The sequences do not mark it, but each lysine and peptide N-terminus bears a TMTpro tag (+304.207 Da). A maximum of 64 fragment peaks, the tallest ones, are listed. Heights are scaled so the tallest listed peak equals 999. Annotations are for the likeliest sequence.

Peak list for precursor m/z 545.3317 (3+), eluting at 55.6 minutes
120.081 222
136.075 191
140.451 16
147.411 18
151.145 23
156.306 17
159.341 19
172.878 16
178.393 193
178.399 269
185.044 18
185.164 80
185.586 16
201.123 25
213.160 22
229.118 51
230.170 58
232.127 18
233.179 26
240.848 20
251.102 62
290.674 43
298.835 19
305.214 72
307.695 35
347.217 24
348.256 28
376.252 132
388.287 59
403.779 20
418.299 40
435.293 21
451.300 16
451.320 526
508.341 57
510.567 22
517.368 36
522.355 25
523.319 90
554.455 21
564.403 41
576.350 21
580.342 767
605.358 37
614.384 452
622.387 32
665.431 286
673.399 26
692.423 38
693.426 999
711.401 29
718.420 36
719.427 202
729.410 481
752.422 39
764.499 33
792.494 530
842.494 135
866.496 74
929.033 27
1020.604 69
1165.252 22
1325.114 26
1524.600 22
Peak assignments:
451.320  y(1)
614.384  y(2)
307.695  y(2)^2+
729.410  y(3)
842.494  y(4)
376.252  b(1)
523.319  b(2)
580.342  b(3)
693.426  b(4)
792.494  b(5)
1020.604  b(7)
711.401  y(3)-H2O
348.256  a(1)
665.431  a(4)
764.499  a(5)
185.164  int IV-CO
201.123  int ID-CO
213.160  int IV
229.118  int ID
120.081  imm(F)
136.075  imm(Y)
305.214  intact tag
Rank 1: AFGIVIDYK, probability 99%
Formula: C66[13C]14H126N12[15N]4O19; Calculated monoisotopic mass: 1632.9736 Da; Precursor error: -0.2 ppm; Explained intensity: 74%; From protein: RNA-binding protein VTS1 (VTS1, Q08831); Organism: Saccharomyces cerevisiae; Observed mass: 1632.973 Da

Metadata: Source species: Saccharomyces cerevisiae. Experimental condition: strain: W303; material: cells; genotype: wild type; medium: YEPD (yeast extract, peptone, glucose); method: TMT isobaric labelling. Proteins were subjected to digestion with trypsin. Dissociation method: HCD.